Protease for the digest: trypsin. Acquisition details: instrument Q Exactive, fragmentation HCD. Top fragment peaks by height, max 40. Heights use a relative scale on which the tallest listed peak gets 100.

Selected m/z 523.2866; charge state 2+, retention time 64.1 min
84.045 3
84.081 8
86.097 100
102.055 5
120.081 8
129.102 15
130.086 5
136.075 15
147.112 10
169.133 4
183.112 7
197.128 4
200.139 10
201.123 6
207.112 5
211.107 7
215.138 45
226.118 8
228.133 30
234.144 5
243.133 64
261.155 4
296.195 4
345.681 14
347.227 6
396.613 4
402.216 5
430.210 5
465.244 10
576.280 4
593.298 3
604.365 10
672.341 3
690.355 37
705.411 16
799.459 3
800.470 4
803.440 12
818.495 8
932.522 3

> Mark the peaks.
Imm-E-H2O 84.045
Imm-K-NH3 84.081
Imm-L/I 86.097
Imm-E 102.055
Imm-F 120.081
y1-H2O+ 129.102
y1-NH3+ 130.086
y1+ 147.112
a2+ 215.138
internal PQ 226.118
b2+ 243.133
y2+ 261.155
y6++ 345.681
internal PQGF 430.210
y4+ 465.244
y5-NH3+ 576.280
y5+ 593.298
y6+ 690.355
y7+ 803.440

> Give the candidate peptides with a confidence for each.
LELPQGFNK
Reliability: high, 99%